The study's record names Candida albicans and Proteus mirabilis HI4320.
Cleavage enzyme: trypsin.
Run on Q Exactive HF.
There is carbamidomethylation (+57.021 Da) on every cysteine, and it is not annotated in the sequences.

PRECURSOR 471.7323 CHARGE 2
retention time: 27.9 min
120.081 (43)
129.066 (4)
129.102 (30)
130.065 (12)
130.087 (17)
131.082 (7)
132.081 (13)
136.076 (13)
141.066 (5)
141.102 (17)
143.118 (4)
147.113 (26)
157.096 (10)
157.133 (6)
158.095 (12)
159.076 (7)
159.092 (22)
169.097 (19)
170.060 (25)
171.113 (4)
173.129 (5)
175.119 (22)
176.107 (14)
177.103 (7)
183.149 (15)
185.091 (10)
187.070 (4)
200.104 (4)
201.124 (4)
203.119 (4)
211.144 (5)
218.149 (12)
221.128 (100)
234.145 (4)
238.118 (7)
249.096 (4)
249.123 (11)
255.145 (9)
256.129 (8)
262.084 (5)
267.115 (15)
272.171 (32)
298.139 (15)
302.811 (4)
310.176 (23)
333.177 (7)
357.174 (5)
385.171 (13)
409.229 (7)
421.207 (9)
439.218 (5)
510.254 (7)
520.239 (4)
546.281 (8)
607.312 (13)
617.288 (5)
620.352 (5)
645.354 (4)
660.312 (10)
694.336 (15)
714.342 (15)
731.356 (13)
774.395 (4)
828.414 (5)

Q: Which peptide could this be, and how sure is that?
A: TFSPAEYK
Chance of being right: 0.99

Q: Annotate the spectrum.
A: a2+ = 221.128, F immonium = 120.081, y1-H2O+ = 129.102, y1+ = 147.113, y2+ = 310.176, y1-NH3+ = 130.087, y6+ = 694.336, int(PAE) = 298.139, int(SPAE) = 385.171, Y immonium = 136.076, y5+ = 607.312, b2+ = 249.123, y7++ = 421.207, int(SPA) = 256.129, y4+ = 510.254, int(SPA-H2O) = 238.118, y3+ = 439.218